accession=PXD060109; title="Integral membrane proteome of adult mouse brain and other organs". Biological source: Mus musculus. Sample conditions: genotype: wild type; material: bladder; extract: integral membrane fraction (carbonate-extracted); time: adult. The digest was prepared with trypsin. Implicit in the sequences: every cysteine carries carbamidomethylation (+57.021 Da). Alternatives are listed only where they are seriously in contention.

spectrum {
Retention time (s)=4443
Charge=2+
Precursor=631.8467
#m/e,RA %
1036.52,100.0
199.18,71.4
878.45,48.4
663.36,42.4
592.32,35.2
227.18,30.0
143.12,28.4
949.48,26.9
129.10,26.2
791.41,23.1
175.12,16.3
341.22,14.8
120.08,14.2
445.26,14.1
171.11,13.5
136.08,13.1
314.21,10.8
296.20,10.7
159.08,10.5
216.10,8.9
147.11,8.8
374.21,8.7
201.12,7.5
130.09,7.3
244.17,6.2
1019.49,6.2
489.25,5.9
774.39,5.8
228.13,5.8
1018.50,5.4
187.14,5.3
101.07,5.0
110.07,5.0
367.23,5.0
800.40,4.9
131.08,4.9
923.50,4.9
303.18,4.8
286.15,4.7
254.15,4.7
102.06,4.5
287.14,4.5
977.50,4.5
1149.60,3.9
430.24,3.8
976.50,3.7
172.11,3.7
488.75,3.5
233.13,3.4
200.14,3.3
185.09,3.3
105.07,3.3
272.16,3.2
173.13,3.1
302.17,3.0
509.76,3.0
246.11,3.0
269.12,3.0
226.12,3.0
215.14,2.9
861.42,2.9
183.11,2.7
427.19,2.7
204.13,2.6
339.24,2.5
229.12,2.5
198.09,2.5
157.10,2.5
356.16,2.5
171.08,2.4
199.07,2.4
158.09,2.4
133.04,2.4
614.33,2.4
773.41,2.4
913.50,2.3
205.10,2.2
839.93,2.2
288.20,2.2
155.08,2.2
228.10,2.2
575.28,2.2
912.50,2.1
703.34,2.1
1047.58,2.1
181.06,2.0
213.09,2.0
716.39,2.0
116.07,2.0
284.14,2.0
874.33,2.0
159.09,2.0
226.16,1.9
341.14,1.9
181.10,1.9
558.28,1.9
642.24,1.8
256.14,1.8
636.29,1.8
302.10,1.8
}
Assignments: y1 at 175.12 | y2 at 303.18 | y3 at 374.21 | y4 at 445.26 | y5 at 592.32 | y6 at 663.36 | y7 at 791.41 | y8 at 878.45 | y9 at 949.48 | y10 at 1036.52 | y11 at 1149.60 | b2 at 227.18 | b3 at 314.21 | y1-NH3 at 158.09 | y7-NH3 at 774.39 | y8-NH3 at 861.42 | y10-H2O at 1018.50 | y10-NH3 at 1019.49 | y10-H2O 2+ at 509.76 | b3-H2O at 296.20 | b4-H2O at 367.23 | a2 at 199.18 | SA-CO internal at 131.08 | SA internal at 159.08 | LS-CO internal at 173.13 | LS-H2O internal at 183.11 | SQ-H2O internal at 198.09 | LS internal at 201.12 | SQ internal at 216.10 | SAS-H2O internal at 228.10 | SAS internal at 246.11 | ASQ-H2O internal at 269.12 | ASQ internal at 287.14 | imm. Q at 101.07 | imm. F at 120.08
Candidates:
  LLSASQAFAAQR | 0.99
Modifications: none
Mass error: +0.8 ppm
Bond coverage: 11 of 11
Protein: 1-acyl-sn-glycerol-3-phosphate acyltransferase epsilon (Agpat5, Q9D1E8)
Position in protein: 184-195
Taxon: Mus musculus
Order taken from the database: none